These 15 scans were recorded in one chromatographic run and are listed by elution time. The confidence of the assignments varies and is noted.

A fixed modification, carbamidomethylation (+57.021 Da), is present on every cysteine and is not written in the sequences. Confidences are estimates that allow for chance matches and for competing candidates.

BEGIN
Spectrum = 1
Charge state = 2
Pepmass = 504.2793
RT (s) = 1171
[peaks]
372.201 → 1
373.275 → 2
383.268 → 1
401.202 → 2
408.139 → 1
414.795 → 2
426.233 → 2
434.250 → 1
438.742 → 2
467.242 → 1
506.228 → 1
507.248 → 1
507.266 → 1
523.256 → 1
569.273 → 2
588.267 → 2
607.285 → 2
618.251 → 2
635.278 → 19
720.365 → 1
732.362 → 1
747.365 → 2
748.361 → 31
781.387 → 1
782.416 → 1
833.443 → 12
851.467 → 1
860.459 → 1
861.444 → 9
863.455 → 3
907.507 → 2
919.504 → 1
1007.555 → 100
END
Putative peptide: ARYDEIIK
Posterior probability: 35%
Competing matches: (+26)-EQVDHIIK [5%]
The fragments do not clearly separate these candidates.
Fragment matches under the best match: 373.275 -> y3, 408.139 -> int YDE, 506.228 -> b4, 607.285 -> a5, 618.251 -> b5-NH3, 635.278 -> b5, 720.365 -> a6, 748.361 -> b6, 861.444 -> b7, 1007.555 -> precursor

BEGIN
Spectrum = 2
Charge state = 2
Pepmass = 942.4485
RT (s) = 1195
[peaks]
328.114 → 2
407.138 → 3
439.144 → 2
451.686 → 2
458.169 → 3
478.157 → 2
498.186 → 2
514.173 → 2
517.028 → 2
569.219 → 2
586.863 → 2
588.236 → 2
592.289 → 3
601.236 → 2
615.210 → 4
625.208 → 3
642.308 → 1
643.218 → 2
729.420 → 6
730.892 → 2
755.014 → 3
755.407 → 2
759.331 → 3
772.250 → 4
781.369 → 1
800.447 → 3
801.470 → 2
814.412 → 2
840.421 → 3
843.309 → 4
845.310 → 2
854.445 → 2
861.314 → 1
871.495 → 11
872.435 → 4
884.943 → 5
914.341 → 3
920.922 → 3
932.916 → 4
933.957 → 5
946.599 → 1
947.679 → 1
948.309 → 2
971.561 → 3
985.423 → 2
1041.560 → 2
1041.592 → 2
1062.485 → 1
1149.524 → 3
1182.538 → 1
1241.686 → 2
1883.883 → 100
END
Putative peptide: (+26)-DGEEGEEAAVAAPEEVKK
Posterior probability: 60%
Fragment matches: 328.114 -> b3, 439.144 -> b4-H2O, 514.173 -> b5, 625.208 -> b6-H2O, 643.218 -> b6, 729.420 -> y6, 772.250 -> b7, 800.447 -> y7, 843.309 -> b8, 854.445 -> y8-NH3, 871.495 -> y8, 914.341 -> b9, 1041.592 -> y10, 1241.686 -> y12, 1883.883 -> precursor

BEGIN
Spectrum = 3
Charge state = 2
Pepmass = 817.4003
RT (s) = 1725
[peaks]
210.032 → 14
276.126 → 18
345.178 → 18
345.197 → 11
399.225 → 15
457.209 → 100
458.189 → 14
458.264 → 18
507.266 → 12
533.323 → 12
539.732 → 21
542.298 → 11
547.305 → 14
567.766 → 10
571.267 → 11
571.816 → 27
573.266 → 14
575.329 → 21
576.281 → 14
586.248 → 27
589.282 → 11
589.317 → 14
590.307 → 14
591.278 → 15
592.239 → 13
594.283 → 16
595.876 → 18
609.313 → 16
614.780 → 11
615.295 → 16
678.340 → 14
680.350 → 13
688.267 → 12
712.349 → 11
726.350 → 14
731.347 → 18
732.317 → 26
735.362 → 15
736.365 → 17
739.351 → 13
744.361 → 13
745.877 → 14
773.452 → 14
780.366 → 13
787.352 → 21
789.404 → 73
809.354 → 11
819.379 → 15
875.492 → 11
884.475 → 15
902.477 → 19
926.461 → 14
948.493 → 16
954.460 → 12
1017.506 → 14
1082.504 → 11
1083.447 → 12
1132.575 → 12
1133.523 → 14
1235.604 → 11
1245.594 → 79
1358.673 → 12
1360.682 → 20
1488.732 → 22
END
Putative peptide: SKELTTEIDNNIEQ
Posterior probability: 99%
Precursor mass error: +1.1 ppm | Protein: Keratin, type I cytoskeletal 10 (KRT10, P13645) | Species: Homo sapiens | Termini: one end was not made by the enzyme
Fragment matches: 345.178 -> b3, 458.264 -> b4, 614.780 -> b11-NH3^2, 732.317 -> y6, 735.362 -> b13-H2O^2, 744.361 -> b13^2, 789.404 -> b7, 884.475 -> b8-H2O, 902.477 -> b8, 1017.506 -> b9, 1245.594 -> b11, 1358.673 -> b12

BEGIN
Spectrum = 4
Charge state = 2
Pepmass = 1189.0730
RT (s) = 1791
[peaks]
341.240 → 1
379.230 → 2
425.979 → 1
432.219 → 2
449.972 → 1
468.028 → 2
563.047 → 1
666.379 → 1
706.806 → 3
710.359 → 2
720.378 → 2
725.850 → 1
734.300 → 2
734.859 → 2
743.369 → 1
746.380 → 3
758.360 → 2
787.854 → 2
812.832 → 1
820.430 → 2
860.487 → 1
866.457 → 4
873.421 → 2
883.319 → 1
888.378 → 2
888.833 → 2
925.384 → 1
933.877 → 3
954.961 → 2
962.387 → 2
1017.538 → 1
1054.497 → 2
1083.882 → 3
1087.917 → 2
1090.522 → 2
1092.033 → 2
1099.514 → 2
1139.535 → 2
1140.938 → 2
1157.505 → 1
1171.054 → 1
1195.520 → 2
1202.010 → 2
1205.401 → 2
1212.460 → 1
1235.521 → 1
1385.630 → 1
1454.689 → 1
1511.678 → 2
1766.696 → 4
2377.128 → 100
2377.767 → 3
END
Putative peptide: TPAPVVTEASSEESGN(deam)TATAESIK
Posterior probability: 35%
Fragment matches: 666.379 -> b7, 820.430 -> y8, 866.457 -> b9, 1054.497 -> y21^2, 1385.630 -> b14, 1511.678 -> y15, 2377.128 -> precursor

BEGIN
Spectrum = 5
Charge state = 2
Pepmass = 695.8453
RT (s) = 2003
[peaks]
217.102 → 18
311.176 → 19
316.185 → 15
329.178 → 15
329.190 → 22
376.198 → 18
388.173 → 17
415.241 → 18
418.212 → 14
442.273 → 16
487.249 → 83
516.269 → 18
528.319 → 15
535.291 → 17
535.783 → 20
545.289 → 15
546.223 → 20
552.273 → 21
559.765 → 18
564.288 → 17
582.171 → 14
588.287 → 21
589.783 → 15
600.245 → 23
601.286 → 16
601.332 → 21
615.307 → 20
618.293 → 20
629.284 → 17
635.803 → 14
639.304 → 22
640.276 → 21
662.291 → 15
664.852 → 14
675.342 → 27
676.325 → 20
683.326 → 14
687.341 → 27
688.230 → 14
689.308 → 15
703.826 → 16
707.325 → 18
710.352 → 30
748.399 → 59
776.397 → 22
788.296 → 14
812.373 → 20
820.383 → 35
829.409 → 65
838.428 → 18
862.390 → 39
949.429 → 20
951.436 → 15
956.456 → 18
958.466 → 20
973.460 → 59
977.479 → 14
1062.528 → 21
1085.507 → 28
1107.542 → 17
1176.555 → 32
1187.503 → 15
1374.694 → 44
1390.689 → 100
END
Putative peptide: LTNIEGFEPNQ(deam)K
Posterior probability: 55%
Competing matches: LTNIEGFEPN(deam)QK [40%]
The site of the modification is ambiguous.
Fragment matches under the best match: 311.176 -> b3-H2O, 329.178 -> b3, 442.273 -> b4, 487.249 -> y4, 639.304 -> y11^2, 687.341 -> precursor-NH3^2, 820.383 -> y7, 949.429 -> y8, 1062.528 -> y9, 1176.555 -> y10, 1390.689 -> precursor

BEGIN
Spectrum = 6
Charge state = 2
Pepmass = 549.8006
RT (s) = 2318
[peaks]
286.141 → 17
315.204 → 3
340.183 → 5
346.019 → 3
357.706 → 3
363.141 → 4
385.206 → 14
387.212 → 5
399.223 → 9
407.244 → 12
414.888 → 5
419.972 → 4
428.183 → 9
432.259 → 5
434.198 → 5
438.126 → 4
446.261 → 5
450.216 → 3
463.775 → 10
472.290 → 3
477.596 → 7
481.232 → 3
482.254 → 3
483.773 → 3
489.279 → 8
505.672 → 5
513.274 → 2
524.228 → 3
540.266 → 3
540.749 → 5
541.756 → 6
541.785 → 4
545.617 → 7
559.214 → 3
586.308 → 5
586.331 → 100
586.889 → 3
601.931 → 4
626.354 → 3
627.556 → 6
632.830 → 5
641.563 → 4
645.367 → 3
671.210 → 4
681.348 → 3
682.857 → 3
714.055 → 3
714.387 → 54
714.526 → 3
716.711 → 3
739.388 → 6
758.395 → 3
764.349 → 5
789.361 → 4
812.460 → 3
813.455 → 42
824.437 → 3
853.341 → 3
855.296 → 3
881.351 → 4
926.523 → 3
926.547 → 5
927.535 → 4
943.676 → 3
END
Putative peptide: no peptide assigned

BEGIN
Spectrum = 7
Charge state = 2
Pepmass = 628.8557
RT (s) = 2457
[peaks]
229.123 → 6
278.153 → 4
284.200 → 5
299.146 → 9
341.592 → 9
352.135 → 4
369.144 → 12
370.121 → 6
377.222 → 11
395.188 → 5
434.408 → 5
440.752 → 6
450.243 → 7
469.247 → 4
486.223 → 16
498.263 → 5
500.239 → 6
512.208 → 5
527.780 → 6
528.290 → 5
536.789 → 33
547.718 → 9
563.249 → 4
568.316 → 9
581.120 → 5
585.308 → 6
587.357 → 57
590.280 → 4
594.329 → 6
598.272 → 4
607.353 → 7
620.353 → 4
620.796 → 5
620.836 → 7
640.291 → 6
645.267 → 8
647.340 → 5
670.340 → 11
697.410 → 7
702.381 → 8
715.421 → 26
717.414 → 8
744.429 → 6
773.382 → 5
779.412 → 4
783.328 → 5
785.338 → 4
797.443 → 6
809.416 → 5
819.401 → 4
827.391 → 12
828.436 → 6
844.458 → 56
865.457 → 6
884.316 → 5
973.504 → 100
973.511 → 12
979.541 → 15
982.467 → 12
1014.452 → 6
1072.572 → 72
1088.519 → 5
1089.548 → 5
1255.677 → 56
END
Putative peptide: ALVEEQPLVMK
Posterior probability: 99%
Precursor mass error: +9.7 ppm | Protein: Protein EXORDIUM-like 2 (EXL2, Q9FE06) | Species: Arabidopsis thaliana | Termini: one end was not made by the enzyme
Fragment matches: 278.153 -> y2, 284.200 -> b3, 377.222 -> y3, 486.223 -> int VEEQ, 527.780 -> y9-H2O^2, 536.789 -> y9^2, 587.357 -> y5, 670.340 -> b6, 715.421 -> y6, 844.458 -> y7, 973.504 -> y8, 979.541 -> b9, 1072.572 -> y9

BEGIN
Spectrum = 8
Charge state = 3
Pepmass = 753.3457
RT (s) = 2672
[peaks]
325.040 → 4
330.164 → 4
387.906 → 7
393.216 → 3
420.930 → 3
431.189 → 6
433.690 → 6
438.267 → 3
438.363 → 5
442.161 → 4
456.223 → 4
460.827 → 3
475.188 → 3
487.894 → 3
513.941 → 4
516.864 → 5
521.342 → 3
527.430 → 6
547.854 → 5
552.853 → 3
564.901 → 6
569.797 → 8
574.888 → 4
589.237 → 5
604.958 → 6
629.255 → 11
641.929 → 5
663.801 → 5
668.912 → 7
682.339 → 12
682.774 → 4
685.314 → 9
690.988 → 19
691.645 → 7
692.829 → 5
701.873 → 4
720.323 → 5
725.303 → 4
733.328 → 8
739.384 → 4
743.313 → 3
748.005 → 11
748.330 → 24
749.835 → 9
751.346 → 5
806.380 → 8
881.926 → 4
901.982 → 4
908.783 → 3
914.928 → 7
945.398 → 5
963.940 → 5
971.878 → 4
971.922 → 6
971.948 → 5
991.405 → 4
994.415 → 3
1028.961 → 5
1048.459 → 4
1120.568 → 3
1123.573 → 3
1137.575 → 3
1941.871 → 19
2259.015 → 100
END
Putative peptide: TSQNSELN(deam)N(deam)MQDLVEDYKK
Posterior probability: 80%
Competing matches: TSQNSELNN(deam)MQ(deam)DLVEDYKK [5%]
The site of the modification is ambiguous.
Protein: Keratin, type II cytoskeletal 2 epidermal (KRT2, P35908) | Species: Homo sapiens
Fragment matches under the best match: 431.189 -> b4, 438.267 -> y3, 629.255 -> b6-H2O, 682.339 -> y5, 743.313 -> b7-NH3, 749.835 -> y12^2, 806.380 -> y13^2, 1137.575 -> y9, 1941.871 -> y16

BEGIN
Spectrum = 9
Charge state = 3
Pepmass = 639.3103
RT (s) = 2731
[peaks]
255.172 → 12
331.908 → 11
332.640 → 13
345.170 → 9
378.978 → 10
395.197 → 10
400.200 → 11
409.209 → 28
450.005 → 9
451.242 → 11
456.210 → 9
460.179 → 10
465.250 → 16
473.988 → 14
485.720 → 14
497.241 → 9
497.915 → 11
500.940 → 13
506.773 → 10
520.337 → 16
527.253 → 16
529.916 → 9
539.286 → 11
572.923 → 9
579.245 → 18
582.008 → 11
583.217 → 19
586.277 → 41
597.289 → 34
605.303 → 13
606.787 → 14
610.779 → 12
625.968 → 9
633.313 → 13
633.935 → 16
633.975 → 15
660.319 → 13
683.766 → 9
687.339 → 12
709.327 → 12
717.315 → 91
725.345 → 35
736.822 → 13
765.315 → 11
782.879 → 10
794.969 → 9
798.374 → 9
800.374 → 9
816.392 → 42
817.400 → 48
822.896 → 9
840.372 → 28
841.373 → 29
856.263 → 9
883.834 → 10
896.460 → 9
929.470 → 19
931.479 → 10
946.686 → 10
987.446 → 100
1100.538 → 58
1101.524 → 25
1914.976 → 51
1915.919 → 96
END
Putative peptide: EKVNN(deam)MVLFDQATYDK
Posterior probability: 60%
Competing matches: EKVN(deam)NMVLFDQATYDK [25%]
The site of the modification is ambiguous.
Fragment matches under the best match: 465.250 -> b8^2, 485.720 -> y8-NH3^2, 586.277 -> b5, 597.289 -> y5, 633.313 -> precursor-H2O^3, 660.319 -> b11^2, 717.315 -> b6, 725.345 -> y6, 798.374 -> b7-H2O, 816.392 -> b7, 840.372 -> y7, 841.373 -> y7+i, 929.470 -> b8, 987.446 -> y8, 1100.538 -> y9, 1915.919 -> precursor

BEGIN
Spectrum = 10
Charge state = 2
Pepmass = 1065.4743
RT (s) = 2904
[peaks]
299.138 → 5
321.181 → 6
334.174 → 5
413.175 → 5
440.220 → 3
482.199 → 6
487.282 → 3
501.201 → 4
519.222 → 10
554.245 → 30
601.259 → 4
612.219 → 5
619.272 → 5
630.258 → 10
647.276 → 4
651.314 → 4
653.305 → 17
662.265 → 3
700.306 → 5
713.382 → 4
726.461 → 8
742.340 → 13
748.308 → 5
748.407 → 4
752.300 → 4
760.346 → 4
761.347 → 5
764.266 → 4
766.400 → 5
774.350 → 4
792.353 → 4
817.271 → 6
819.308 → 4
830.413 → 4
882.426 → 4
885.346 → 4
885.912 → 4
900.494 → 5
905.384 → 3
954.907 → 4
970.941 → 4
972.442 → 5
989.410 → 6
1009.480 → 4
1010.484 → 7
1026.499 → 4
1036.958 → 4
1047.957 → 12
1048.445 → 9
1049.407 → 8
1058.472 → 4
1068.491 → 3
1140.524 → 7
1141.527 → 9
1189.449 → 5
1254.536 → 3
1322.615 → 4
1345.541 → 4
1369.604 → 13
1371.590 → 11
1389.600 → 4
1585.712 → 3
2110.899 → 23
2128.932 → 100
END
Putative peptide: TSQNSELNNMQ(deam)DLVEDYK via the M+1 peak
Posterior probability: 75%
Fragment matches: 299.138 -> b3-H2O, 413.175 -> b4-H2O, 501.201 -> b5-NH3, 554.245 -> y4, 619.272 -> y10-H2O^2, 647.276 -> b6, 653.305 -> y5, 742.340 -> b7-H2O, 748.407 -> y6-H2O, 760.346 -> b7, 761.347 -> b7+i, 766.400 -> y6, 970.941 -> y16^2, 1010.484 -> y8, 1141.527 -> y9, 1345.541 -> b12-H2O, 1369.604 -> y11

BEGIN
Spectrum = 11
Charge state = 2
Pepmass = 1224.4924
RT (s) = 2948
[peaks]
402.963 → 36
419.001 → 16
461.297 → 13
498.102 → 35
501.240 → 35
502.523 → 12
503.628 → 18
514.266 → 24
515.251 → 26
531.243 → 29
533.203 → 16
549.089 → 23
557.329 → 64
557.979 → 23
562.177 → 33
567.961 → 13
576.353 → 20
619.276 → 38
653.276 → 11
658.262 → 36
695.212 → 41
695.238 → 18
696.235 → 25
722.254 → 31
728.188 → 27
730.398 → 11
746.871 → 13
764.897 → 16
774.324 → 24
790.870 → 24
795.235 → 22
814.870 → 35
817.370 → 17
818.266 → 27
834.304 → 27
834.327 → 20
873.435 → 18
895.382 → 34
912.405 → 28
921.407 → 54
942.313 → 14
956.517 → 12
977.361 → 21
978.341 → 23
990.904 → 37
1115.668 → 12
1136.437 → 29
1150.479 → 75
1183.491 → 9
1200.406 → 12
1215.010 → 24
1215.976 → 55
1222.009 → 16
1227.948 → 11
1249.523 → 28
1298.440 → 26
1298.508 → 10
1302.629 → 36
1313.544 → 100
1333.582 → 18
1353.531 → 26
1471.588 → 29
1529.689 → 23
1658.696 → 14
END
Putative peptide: YDEN(deam)GNPWSAYGGDFGDTPNDR
Posterior probability: 60%
Competing matches: YDENGN(deam)PWSAYGGDFGDTPNDR [15%]
The site of the modification is ambiguous.
Fragment matches under the best match: 501.240 -> y4, 562.177 -> b5-H2O, 774.324 -> y7, 921.407 -> y8, 977.361 -> b8, 1150.479 -> y11, 1215.976 -> precursor-NH3^2, 1298.508 -> b11, 1313.544 -> y12, 1471.588 -> y14

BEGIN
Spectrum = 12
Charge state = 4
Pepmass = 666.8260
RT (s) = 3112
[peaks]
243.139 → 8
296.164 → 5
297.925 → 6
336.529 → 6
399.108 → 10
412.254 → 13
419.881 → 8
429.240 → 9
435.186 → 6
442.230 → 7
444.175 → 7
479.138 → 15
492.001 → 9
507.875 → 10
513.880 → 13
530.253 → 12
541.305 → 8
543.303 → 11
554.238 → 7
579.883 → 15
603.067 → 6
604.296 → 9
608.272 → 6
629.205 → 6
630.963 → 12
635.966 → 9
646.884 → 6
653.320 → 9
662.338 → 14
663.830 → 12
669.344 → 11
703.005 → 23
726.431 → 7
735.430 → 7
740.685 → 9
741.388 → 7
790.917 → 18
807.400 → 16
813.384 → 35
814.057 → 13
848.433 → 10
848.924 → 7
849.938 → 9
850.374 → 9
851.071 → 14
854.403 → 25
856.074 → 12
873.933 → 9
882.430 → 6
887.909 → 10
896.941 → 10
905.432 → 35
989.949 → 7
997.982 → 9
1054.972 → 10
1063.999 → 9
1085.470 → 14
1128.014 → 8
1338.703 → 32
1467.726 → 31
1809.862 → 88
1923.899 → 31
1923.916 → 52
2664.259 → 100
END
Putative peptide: VQALEEANNDLEN(deam)KIQDWYDKK
Posterior probability: 55%
Competing matches: VQALEEANNDLENKIQ(deam)DWYDKK [25%]; VQALEEANN(deam)DLENKIQDWYDKK [5%]
The site of the modification is ambiguous.
Protein: Keratin, type I cytoskeletal 9 (KRT9, P35527) | Species: Homo sapiens
Fragment matches under the best match: 412.254 -> b4, 442.230 -> int QALE, 444.175 -> int EEAN, 541.305 -> b5, 653.320 -> b6-NH3, 741.388 -> b7, 790.917 -> y12^2, 854.403 -> y6, 896.941 -> b16-H2O^2, 905.432 -> y14^2, 997.982 -> y16^2, 1467.726 -> y11, 1809.862 -> y14, 1923.916 -> y15

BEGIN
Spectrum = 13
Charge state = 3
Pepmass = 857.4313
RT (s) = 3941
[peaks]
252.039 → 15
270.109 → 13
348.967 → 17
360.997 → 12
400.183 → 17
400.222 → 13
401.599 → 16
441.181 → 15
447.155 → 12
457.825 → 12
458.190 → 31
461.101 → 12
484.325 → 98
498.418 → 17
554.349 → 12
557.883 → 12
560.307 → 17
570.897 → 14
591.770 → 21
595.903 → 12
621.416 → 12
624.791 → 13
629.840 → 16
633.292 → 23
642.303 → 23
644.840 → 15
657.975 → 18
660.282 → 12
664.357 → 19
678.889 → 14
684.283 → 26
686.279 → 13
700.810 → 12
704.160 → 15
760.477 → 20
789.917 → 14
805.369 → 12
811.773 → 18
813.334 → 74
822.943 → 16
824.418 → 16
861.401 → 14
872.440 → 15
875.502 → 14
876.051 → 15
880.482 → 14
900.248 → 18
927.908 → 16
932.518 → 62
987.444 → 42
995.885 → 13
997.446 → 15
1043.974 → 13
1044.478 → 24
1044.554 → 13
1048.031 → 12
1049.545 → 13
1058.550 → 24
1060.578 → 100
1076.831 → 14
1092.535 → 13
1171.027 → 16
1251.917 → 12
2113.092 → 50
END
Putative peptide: (+26)-AGDSTPEELANATQVQGDYLPIVR
Posterior probability: 40%
Fragment matches: 270.109 -> b3, 400.183 -> int VQGD, 400.222 -> int ATQV, 458.190 -> b5, 484.325 -> y4, 684.283 -> b7, 760.477 -> y6, 813.334 -> b8, 822.943 -> y15^2, 875.502 -> y7, 932.518 -> y8, 997.446 -> b10, 1048.031 -> y19-H2O^2, 1060.578 -> y9, 2113.092 -> y19

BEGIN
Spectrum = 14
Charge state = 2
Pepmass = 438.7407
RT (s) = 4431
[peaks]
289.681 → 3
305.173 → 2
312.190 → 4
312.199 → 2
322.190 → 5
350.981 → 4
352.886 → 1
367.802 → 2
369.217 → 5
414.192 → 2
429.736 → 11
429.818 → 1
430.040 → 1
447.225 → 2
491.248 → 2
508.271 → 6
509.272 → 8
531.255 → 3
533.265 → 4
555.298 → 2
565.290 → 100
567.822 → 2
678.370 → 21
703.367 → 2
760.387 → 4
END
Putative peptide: not identified

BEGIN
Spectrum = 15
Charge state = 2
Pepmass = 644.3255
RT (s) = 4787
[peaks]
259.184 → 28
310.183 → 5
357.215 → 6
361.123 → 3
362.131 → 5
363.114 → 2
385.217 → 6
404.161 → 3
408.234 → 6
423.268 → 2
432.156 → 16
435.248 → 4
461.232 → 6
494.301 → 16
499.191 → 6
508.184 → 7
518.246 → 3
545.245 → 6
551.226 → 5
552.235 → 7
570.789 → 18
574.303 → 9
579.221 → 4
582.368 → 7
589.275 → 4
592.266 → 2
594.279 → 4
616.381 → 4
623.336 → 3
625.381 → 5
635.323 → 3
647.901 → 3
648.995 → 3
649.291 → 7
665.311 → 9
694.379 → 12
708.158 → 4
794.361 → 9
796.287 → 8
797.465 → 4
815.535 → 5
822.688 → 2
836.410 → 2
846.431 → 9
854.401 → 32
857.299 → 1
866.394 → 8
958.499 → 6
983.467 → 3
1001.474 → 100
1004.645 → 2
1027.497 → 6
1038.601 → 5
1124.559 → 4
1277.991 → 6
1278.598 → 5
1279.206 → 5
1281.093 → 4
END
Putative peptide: (+26)-FLFCAEAIYK
Posterior probability: 85%
Precursor mass error: -0.4 ppm | Protein: Ribulose bisphosphate carboxylase large chain (rbcL, O03042) | Species: Arabidopsis thaliana
Fragment matches: 259.184 -> a2, 423.268 -> y3, 432.156 -> int CAEA, 494.301 -> y4, 508.184 -> int FCAE, 594.279 -> b4, 623.336 -> y5, 635.323 -> precursor-H2O^2, 665.311 -> b5, 694.379 -> y6, 794.361 -> b6, 836.410 -> y7-H2O, 854.401 -> y7, 983.467 -> y8-H2O, 1001.474 -> y8

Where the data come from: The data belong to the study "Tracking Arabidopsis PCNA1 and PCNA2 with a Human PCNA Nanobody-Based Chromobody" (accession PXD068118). Sample origin: Arabidopsis thaliana. Sample details: material: flower buds; genotype: pPCNA1-PCNA1-TagRFP expressing; treatment: pull-down with RFP-Trap; extract: formaldehyde cross-linked RFP-Trap immunoprecipitate. The peptides result from digestion with trypsin. Source instrument: timsTOF Pro 2.